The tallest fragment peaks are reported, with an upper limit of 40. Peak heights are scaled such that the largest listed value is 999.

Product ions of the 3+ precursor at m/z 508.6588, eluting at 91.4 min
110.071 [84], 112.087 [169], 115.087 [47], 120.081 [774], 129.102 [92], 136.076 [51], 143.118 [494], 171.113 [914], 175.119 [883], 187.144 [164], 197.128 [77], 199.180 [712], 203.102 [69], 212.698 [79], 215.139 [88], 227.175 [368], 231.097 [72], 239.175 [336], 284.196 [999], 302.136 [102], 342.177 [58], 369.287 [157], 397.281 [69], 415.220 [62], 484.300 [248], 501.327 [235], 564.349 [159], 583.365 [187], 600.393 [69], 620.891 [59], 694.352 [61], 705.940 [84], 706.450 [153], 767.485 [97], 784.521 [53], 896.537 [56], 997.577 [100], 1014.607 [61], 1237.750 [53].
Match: IGLILTEALVGLRR, near certain, 99%
Molecular formula: C69H126N20O18 | Calculated mass: 1522.9559 Da | Precursor error: -0.9 ppm | Matched intensity: 79% | Bonds covered: 9 of 13 | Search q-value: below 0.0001 | Order not shown by the fragments: T6-E7, A8-L9, G11-R13
Peak labels: [(284.196, "b3"), (171.113, "b2"), (175.119, "y1"), (199.180, "internal LI-CO"), (143.118, "a2"), (227.175, "internal LI"), (484.300, "y4-NH3"), (501.327, "y4"), (583.365, "y5-NH3"), (112.087, "immonium R-NH3"), (187.144, "internal LT-CO"), (564.349, "y10++"), (369.287, "a4"), (302.136, "internal TEA"), (997.577, "y9-NH3"), (767.485, "y7-NH3"), (215.139, "internal LT"), (705.940, "y13++"), (197.128, "internal LT-H2O"), (231.097, "internal TE"), (397.281, "b4"), (203.102, "internal TE-CO"), (600.393, "y5"), (415.220, "internal LTEA"), (1014.607, "y9"), (620.891, "y11++"), (896.537, "y8-NH3"), (784.521, "y7")]

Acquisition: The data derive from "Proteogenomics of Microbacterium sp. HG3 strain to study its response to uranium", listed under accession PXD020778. The sample analysed here came from Microbacterium sp. Recorded for this sample: strain: HG3. Proteins were subjected to digestion with trypsin. Spectra were acquired on Q Exactive HF.